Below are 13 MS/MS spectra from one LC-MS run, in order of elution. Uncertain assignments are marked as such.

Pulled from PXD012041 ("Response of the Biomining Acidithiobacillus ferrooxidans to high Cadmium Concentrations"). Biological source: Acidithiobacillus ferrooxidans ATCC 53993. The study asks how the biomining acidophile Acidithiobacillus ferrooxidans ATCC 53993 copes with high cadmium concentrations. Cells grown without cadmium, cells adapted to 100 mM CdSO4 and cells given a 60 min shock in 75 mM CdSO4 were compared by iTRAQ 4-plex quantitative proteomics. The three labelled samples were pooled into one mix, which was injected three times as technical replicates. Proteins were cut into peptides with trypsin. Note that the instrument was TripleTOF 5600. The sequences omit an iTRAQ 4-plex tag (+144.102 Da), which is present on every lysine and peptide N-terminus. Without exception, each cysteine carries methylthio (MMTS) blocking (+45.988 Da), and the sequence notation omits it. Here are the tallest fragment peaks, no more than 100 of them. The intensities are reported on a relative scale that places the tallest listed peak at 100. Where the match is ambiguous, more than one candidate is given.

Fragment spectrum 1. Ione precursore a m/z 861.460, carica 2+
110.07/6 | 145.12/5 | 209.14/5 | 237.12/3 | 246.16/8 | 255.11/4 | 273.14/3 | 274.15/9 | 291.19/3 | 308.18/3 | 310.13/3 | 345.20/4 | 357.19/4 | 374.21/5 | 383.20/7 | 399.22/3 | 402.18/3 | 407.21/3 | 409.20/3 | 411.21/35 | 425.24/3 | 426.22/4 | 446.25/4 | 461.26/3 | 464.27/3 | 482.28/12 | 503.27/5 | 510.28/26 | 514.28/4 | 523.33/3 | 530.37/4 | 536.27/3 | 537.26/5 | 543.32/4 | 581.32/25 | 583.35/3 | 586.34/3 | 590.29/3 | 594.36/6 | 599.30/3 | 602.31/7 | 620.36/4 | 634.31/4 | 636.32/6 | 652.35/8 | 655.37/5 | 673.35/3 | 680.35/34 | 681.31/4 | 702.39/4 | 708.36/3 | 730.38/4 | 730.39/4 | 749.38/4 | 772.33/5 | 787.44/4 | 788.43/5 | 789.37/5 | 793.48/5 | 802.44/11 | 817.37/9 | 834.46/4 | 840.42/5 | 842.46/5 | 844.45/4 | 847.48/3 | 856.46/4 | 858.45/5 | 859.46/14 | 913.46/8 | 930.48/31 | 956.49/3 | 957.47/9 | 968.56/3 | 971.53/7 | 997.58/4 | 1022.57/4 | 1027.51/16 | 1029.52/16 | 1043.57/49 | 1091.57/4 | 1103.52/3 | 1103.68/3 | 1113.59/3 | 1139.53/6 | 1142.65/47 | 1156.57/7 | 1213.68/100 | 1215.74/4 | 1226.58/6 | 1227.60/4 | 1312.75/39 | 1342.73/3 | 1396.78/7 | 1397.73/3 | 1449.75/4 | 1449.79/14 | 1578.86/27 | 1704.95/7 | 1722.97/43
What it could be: unidentified
Observed mass: 1720.905 Da

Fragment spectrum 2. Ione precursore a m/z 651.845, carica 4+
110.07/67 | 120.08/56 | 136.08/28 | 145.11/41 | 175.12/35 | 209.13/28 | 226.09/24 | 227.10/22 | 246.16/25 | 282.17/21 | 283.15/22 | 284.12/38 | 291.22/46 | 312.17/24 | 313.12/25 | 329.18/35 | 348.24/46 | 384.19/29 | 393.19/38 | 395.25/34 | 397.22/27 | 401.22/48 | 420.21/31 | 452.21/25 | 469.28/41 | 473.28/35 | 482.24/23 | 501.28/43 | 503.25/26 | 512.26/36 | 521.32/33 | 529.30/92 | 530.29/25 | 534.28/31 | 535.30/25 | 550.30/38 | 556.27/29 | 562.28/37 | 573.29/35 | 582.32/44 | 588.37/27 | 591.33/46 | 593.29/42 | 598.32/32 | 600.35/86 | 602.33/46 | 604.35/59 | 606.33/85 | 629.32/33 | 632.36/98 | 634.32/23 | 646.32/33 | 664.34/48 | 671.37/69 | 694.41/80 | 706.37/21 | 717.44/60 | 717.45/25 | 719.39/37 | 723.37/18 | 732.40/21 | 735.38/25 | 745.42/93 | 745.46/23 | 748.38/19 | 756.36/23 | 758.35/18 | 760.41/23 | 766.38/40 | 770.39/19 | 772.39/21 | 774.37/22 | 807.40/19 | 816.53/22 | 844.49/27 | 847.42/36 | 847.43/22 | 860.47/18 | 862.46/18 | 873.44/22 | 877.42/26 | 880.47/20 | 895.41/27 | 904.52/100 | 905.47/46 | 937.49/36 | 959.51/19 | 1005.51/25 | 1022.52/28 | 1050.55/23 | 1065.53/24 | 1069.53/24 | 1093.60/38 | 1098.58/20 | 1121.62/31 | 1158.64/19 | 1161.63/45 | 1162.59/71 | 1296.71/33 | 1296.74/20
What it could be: no reliable match
Observed mass: 2603.351 Da

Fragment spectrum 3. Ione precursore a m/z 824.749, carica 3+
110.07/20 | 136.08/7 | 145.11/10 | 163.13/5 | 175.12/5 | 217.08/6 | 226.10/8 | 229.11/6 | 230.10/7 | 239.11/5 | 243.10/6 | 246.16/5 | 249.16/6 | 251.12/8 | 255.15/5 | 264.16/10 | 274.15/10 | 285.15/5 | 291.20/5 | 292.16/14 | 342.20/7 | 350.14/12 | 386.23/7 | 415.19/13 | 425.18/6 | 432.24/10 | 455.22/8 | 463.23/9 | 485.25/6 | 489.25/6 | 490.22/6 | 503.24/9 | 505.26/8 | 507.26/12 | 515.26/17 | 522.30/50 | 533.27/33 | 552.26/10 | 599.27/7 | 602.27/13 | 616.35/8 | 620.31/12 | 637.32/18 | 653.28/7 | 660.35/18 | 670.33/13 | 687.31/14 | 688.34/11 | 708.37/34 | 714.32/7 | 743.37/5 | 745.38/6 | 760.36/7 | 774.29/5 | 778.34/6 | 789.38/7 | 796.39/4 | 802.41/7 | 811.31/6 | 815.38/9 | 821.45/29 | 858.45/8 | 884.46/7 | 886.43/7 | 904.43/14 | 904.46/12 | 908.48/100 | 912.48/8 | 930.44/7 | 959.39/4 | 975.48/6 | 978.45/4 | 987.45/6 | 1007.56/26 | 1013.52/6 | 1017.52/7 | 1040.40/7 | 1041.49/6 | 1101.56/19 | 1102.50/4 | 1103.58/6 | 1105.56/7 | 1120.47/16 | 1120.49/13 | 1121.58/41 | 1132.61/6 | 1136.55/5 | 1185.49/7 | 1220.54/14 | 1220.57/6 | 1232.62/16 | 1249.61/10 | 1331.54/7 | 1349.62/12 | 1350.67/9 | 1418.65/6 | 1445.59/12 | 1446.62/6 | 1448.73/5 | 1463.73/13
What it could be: none found
Observed mass: 2471.225 Da

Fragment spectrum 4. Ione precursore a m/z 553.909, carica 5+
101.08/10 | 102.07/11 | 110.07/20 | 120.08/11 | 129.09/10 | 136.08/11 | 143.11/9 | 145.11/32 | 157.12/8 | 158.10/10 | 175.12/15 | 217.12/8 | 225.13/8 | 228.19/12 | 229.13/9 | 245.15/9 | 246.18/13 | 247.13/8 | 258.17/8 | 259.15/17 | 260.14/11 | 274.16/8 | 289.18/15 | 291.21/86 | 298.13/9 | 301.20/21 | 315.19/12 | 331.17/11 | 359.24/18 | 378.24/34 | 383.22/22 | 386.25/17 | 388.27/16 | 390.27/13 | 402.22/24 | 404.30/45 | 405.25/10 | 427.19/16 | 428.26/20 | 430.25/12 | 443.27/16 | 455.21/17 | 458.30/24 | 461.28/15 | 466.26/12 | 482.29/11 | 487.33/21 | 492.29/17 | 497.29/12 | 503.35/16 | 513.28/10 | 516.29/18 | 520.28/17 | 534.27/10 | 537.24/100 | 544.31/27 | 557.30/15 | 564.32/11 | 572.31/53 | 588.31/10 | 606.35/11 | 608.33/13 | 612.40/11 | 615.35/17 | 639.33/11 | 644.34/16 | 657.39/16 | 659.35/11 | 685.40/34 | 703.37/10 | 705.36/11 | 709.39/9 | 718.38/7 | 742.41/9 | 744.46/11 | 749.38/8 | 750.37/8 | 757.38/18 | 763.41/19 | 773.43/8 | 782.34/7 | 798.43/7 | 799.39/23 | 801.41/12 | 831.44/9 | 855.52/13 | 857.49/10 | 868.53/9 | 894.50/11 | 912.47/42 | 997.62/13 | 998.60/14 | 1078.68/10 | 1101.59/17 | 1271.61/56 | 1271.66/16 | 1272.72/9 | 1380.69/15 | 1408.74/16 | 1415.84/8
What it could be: no confident match
Observed mass: 2764.509 Da

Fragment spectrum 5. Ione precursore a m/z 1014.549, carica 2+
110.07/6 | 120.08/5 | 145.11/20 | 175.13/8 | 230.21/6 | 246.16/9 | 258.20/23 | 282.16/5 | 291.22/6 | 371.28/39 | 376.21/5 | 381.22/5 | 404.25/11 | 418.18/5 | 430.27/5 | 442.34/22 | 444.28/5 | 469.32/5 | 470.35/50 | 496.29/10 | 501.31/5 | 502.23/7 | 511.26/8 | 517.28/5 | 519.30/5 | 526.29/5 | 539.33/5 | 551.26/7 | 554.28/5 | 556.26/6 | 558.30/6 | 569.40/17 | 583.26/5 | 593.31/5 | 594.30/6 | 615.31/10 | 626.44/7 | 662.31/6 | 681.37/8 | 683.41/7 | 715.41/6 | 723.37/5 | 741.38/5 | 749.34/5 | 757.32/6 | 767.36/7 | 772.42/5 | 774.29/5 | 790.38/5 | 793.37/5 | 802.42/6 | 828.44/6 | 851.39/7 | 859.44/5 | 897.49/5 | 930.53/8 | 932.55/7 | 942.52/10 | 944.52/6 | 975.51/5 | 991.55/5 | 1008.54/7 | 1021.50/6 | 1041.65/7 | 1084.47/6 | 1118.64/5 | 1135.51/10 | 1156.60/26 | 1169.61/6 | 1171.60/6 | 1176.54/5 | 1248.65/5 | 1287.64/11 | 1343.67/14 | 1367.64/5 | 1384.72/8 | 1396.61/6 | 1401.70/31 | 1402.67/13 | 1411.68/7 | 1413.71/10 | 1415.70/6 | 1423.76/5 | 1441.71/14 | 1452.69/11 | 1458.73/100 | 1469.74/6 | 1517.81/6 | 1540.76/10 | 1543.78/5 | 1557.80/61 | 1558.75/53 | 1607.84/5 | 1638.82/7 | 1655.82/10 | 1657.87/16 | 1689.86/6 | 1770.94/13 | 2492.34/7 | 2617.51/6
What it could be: no reliable match
Observed mass: 2027.083 Da

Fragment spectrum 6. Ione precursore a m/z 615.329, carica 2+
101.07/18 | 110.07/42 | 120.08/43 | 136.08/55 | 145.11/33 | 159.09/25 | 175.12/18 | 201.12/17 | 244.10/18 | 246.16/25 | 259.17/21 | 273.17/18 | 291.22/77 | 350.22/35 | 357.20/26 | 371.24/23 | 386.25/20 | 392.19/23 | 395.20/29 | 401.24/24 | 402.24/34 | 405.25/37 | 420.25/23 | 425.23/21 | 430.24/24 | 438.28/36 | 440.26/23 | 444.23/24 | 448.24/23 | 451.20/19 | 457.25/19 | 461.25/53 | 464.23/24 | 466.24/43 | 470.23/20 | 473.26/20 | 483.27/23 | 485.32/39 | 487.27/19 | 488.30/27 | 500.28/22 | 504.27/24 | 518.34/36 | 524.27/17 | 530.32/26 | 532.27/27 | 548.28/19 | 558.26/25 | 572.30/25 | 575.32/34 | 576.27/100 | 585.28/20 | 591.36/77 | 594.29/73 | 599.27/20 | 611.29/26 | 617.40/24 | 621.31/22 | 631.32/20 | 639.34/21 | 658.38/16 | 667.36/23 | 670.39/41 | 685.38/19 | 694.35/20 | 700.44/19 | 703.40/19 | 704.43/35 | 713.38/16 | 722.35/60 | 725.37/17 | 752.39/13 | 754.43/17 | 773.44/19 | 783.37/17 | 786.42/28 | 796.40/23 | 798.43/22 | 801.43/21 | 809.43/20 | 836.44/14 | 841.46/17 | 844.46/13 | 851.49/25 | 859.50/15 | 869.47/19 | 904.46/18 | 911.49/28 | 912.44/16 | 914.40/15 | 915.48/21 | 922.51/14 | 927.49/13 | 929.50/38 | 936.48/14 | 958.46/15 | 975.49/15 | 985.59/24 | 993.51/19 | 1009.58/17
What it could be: none found
Observed mass: 1228.643 Da

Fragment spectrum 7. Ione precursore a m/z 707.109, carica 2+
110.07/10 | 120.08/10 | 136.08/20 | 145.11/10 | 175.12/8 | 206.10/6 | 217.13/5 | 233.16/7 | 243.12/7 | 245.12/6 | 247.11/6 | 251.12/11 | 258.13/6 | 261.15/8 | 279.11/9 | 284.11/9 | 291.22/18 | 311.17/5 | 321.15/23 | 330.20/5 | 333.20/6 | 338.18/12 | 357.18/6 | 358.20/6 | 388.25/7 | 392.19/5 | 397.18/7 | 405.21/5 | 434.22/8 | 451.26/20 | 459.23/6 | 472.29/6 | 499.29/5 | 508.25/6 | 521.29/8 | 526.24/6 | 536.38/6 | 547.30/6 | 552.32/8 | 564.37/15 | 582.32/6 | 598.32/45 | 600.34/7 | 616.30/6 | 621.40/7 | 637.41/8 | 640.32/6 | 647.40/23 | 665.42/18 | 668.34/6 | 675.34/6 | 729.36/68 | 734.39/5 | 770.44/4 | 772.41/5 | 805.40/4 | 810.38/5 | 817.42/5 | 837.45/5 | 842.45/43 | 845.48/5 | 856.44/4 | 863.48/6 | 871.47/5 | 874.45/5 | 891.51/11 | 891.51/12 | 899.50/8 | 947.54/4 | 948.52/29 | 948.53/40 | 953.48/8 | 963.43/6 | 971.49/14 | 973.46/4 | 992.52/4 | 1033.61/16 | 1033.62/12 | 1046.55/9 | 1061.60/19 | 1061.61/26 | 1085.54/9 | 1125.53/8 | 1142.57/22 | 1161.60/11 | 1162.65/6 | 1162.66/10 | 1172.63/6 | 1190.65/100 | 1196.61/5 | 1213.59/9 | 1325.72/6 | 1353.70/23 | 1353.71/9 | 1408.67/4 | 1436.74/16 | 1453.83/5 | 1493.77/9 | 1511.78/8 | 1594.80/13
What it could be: unidentified
Observed mass: 1412.203 Da

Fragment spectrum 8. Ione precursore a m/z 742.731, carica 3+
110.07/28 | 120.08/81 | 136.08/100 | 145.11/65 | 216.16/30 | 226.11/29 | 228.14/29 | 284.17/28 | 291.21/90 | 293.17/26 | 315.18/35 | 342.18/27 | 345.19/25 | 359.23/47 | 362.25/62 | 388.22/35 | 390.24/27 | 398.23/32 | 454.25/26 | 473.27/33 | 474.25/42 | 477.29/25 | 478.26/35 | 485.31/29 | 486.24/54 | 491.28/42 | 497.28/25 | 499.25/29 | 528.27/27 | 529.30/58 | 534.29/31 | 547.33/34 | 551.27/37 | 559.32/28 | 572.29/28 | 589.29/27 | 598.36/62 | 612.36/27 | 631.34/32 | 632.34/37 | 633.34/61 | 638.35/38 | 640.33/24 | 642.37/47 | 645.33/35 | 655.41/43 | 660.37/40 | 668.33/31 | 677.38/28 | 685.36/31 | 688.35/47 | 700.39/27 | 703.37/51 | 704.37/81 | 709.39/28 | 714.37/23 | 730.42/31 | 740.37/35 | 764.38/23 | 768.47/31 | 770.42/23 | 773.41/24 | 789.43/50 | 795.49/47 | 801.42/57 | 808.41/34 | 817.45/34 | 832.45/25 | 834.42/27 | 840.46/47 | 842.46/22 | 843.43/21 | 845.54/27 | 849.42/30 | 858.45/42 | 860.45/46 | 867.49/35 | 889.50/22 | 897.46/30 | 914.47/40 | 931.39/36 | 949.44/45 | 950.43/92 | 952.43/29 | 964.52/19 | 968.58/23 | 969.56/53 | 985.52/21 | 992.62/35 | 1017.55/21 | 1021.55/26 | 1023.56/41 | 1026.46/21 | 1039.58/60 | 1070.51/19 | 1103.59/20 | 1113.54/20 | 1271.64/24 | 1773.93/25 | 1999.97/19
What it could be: no reliable match
Observed mass: 2225.171 Da

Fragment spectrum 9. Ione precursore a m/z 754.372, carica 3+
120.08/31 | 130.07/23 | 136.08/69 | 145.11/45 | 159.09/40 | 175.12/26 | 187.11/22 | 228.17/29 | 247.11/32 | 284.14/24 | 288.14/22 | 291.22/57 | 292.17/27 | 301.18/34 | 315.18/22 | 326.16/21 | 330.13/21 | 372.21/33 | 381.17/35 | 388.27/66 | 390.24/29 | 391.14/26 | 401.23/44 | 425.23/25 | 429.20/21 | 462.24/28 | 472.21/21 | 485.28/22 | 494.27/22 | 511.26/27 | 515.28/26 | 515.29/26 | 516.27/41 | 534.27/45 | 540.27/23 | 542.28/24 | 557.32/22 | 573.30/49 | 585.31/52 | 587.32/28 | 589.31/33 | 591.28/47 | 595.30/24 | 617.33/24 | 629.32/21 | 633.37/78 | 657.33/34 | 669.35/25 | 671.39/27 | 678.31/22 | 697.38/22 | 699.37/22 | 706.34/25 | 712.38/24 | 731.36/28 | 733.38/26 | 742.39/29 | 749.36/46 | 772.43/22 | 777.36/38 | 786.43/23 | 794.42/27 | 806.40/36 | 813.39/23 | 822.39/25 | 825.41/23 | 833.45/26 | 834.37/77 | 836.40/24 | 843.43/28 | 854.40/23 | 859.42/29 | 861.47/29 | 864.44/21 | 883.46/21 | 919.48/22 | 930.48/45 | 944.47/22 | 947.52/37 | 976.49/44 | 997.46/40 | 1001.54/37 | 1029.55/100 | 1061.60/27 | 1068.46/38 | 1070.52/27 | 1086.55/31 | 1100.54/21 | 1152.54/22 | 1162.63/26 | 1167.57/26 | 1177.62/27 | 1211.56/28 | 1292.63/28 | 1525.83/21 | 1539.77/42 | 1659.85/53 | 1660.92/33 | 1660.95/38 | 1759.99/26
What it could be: no peptide assigned
Observed mass: 2260.094 Da

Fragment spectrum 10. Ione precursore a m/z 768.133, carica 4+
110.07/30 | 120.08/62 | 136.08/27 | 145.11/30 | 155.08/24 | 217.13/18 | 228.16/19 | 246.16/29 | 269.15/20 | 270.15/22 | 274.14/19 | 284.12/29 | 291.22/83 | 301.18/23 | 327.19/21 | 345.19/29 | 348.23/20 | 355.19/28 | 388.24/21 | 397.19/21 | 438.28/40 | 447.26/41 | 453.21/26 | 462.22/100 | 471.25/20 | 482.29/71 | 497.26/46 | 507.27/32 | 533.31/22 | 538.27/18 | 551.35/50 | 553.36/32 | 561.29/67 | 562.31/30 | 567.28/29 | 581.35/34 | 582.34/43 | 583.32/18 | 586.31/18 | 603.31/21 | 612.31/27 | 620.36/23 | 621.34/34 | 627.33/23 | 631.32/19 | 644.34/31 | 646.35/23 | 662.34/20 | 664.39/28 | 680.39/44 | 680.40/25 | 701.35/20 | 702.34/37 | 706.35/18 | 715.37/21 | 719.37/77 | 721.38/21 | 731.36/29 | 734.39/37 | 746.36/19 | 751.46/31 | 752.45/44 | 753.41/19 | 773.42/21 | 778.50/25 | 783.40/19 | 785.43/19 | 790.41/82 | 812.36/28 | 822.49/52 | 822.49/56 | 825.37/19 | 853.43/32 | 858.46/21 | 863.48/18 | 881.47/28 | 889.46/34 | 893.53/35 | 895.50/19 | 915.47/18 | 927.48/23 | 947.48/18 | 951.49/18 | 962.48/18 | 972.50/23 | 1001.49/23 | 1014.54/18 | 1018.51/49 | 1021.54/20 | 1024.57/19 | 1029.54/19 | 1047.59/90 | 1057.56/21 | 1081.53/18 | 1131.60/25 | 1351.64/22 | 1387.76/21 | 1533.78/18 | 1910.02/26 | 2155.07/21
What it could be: not identified
Observed mass: 3068.503 Da

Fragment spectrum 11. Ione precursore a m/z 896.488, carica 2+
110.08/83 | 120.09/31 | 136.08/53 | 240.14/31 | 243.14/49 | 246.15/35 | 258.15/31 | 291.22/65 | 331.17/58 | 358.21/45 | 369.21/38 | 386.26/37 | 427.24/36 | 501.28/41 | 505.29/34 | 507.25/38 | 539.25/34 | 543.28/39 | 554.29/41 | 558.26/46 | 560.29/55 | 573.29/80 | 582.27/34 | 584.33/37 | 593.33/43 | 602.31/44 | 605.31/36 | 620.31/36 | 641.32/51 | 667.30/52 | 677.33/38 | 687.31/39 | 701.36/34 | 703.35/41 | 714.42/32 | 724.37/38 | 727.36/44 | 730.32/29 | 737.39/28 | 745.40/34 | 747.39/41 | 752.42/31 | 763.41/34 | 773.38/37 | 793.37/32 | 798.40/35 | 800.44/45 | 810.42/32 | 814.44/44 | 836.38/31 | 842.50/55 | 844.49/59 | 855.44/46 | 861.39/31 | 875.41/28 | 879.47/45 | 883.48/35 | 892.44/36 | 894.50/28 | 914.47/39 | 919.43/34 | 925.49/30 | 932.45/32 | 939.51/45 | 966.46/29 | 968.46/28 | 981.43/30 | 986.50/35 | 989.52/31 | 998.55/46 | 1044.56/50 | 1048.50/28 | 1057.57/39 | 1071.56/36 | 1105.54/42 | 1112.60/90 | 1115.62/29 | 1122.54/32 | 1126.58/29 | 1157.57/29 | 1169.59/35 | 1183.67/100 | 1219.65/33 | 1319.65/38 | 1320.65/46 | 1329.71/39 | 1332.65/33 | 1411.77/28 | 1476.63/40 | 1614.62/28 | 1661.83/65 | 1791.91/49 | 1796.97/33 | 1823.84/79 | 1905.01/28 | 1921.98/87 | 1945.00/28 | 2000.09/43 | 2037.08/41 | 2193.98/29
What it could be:
  IVSESRPMADVTAK (prob. 20%)
  TTGFM[+15.9949]AHKITGPAR (prob. 20%)
  other (prob. 60%)
Observed mass: 1790.961 Da
Labelled peaks, taking the likeliest candidate:
291.22 y1+
879.47 y7+
1219.65 y10+
1044.56 b8+
1115.62 b9+
1329.71 b11+

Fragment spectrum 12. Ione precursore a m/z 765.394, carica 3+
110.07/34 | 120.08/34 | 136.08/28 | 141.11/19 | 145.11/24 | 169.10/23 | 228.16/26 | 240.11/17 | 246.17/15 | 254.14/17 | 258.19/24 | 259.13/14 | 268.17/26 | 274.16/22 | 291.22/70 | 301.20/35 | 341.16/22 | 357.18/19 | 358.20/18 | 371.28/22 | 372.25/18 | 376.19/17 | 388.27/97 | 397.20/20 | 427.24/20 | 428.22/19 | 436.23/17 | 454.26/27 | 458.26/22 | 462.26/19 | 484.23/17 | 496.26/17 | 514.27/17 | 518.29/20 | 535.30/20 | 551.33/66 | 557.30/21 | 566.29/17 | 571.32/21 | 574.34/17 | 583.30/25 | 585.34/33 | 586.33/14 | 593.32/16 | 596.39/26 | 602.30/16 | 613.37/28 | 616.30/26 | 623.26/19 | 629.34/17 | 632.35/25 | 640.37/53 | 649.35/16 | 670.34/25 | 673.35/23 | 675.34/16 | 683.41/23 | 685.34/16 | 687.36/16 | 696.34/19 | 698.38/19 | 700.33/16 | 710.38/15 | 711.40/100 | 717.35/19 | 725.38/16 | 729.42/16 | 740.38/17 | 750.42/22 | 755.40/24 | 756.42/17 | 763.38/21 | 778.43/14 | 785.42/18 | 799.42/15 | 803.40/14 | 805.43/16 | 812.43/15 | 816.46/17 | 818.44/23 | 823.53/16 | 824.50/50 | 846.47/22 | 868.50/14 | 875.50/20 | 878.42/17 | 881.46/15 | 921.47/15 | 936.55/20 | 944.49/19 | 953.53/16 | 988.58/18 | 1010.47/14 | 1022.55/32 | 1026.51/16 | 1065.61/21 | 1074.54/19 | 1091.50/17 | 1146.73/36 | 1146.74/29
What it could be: no peptide assigned
Observed mass: 2293.160 Da

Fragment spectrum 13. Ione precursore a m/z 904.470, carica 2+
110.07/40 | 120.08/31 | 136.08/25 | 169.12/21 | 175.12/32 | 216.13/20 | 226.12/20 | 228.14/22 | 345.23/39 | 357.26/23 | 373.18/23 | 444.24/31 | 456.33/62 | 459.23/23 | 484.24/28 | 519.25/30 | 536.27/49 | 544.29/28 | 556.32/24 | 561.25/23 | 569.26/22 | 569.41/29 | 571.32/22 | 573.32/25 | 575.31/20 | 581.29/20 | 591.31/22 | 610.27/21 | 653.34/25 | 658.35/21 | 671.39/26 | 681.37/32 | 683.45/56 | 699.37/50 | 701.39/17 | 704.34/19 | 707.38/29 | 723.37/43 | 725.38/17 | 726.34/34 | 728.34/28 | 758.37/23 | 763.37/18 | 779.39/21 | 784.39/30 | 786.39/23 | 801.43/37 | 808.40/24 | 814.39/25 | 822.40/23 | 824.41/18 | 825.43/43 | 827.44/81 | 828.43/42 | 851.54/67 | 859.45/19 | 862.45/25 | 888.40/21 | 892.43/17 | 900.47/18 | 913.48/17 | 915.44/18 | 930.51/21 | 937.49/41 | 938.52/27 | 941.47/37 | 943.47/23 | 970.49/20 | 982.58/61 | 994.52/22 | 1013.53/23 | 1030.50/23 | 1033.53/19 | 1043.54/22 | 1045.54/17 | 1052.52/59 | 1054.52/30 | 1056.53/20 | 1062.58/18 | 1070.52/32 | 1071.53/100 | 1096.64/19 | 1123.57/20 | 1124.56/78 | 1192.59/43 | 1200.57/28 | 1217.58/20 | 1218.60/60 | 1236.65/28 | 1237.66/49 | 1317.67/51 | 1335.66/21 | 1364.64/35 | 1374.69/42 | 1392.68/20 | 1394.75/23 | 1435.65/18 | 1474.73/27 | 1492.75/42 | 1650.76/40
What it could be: no reliable match
Observed mass: 1806.925 Da